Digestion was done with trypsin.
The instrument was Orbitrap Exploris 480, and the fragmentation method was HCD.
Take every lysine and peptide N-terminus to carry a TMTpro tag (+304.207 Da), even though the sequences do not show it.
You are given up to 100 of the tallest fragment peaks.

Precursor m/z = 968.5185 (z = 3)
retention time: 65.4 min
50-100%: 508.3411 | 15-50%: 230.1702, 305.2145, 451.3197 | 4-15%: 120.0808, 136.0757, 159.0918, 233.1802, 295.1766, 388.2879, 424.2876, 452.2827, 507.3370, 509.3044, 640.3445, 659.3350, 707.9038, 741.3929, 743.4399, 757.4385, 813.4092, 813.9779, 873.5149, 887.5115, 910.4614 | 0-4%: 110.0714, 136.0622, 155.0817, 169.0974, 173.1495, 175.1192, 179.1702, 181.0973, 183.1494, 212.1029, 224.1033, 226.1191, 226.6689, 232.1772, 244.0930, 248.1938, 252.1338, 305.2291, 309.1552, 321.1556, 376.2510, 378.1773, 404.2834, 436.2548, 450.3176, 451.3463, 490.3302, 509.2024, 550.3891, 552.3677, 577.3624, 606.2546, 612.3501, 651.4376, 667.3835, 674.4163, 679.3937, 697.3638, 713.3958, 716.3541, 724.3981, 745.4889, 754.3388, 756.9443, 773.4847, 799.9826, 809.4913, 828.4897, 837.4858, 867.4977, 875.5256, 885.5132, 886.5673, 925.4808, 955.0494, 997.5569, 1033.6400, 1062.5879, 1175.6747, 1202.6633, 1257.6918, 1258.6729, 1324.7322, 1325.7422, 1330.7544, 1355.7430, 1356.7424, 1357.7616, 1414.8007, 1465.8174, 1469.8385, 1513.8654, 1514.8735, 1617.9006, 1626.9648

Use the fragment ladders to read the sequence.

With m/z 968.5185 and charge 3+, the precursor has a neutral mass of 2902.534 Da.

y series, read from the C-terminus, beginning at water plus a proton (19.018):
y1 451.3197: +432.3019 = K(+304.21)
y2 508.3411: +57.0214 = G
y3 659.3350: +150.9939 = C(+47.98)
y4 716.3541: +57.0191 = G
y5 813.4092: +97.0551 = P
y6 910.4614: +97.0522 = P
Final y -> MH+: 1993.08 = a gap (residues unknown)

The b series is read from the N-terminus and starts from a proton (1.007):
b1 452.2827: +451.2754 = F with the terminal +304.21
b2 509.3044: +57.0217 = G
b3 640.3445: +131.0401 = M
b4 741.3929: +101.0484 = T
b6 925.4808: +184.0879 = a gap (could be P + S, in either order)
b8 1414.8007: +489.3199 = a gap (could be G + K(+304.21), in either order)
b9 1513.8654: +99.0647 = V
b10 1626.9648: +113.0994 = L/I

Given the precursor mass, the b ion at 1626.9648 and the y ion at 910.4614 break bonds that are 367.12 apart: a gap (residues unknown)

These steps get as far as FGMT[gap 184.0879][gap 489.3199]VL[gap 367.12]PPGC(+47.98)GK, leaving the gaps open. L = Leu or Ile.

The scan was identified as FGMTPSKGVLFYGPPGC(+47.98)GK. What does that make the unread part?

184.0879 = PS (calculated 184.085)
489.3199 = K(+304.21)G (calculated 489.324)
367.12 = FYG (calculated 367.153)
Its calculated mass is 2902.554 Da, and the precursor gives 2902.534.

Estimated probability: 90%
Ion assignments:
451.3197  y1
508.3411  y2
659.3350  y3
716.3541  y4
813.4092  y5
910.4614  y6
452.2827  b1
509.3044  b2
640.3445  b3
741.3929  b4
925.4808  b6
679.3937  b7^2
1414.8007  b8
707.9038  b8^2
1513.8654  b9
757.4385  b9^2
1626.9648  b10
813.9779  b10^2
887.5115  b11^2
997.5569  b13^2
490.3302  y2-18
424.2876  a1
612.3501  a3
713.3958  a4
155.0817  internal GP
252.1338  internal GPP
309.1552  internal GPPG
577.3624  internal SKG
674.4163  internal PSKG
773.4847  internal PSKGV
886.5673  internal PSKGVL
120.0808  imm F
136.0757  imm Y
305.2145  tag ion
1514.8735  b9 iso1